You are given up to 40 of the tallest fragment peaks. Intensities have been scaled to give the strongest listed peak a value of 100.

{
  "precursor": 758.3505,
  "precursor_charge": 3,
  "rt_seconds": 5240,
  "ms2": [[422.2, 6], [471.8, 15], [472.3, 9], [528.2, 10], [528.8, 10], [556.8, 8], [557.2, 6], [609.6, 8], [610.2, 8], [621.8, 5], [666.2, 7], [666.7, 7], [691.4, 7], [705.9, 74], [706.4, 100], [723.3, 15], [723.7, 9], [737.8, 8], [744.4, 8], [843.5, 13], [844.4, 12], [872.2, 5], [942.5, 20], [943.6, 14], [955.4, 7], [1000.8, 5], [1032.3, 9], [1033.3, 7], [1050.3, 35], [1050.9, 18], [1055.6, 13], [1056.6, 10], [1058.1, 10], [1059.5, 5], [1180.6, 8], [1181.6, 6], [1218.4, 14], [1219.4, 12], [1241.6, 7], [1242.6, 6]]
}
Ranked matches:
* [TMTpro]-FYEVVLGEC[Carbamidomethyl]C[Carbamidomethyl]DC[Carbamidomethyl]YVR 0.90
Calculated mass: 2272.0287 Da; Share of listed intensity explained: 40%; Bond coverage: 8 of 14; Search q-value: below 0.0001; Protein's organism: Streptomyces formicae; Residues whose order the peaks leave open: F1-E3, C10-V14
Peak labels: 422.2 -> b4++ | 471.8 -> b5++ | 528.2 -> b6++ | 556.8 -> b7++ | 610.2 -> y9++ | 621.8 -> b8++ | 666.2 -> y10++ | 744.4 -> b3+ | 843.5 -> b4+ | 872.2 -> y6+ | 942.5 -> b5+ | 943.6 -> b5+ isotope | 1032.3 -> y7+ | 1050.3 -> b14++ | 1055.6 -> b6+ | 1056.6 -> b6+ isotope | 1218.4 -> y9+ | 1219.4 -> y9+ isotope | 1241.6 -> b8+ | 1242.6 -> b8+ isotope

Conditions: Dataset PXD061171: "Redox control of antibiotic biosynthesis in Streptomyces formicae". Sample: Streptomyces formicae. Protease used: trypsin. Which instrument and fragmentation? Orbitrap Eclipse and CID. Fragment m/z values are accurate only to about 0.5.